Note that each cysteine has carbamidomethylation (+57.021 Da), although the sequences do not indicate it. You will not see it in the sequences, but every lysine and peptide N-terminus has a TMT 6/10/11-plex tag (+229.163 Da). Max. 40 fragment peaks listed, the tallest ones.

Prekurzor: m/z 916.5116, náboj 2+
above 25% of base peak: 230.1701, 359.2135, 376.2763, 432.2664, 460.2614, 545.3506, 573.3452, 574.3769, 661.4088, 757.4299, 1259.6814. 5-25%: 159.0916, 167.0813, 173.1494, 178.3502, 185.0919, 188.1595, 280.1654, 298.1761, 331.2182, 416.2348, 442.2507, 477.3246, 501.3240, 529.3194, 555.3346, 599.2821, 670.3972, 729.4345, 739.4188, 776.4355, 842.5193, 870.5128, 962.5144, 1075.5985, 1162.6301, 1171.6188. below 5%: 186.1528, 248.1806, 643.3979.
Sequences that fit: {"ETLPSIWDSPTK": "99%"}
Molecular formula: C78[13C]8H136N16[15N]2O25; Theoretical neutral mass: 1831.0133 Da; Share of listed intensity explained: 91%; Protein: Dolichyl-phosphate beta-glucosyltransferase (ALG5, Q9Y673); Organism: Homo sapiens; Observed mass: 1831.009 Da; Residues whose order the peaks leave open: none
Peaks accounted for: b2 = 460.2614, y4 = 661.4088, whole tag = 230.1701, b3 = 573.3452, y3 = 574.3769, b1 = 359.2135, a3 = 545.3506, y1 = 376.2763, b5 = 757.4299, a2 = 432.2664, y9 = 1259.6814, y6 = 962.5144, y5 = 776.4355, a1 = 331.2182, b8 = 1171.6188, b6 = 870.5128, b2-H2O = 442.2507, a6 = 842.5193, b3-H2O = 555.3346, int(PS) = 185.0919, b5-H2O = 739.4188, int(LPS-H2O) = 280.1654, a5 = 729.4345, int(LPS) = 298.1761, int(PSIWD) = 599.2821, b4 = 670.3972, y2 = 477.3246, imm. W = 159.0916, int(PS-H2O) = 167.0813, y7 = 1075.5985, y8 = 1162.6301, y4-H2O = 643.3979

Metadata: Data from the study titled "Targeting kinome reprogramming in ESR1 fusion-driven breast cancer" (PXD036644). The study covers Homo sapiens and Mus musculus. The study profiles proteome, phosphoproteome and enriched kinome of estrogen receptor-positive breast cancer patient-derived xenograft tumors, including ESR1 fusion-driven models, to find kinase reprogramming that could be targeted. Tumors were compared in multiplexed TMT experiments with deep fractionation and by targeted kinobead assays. Experimental condition: material: patient-derived xenograft tumor; clinical group: ER-positive breast cancer; fraction: 05. The protease here was trypsin. MS/MS on LTQ Orbitrap, fragmentation by HCD.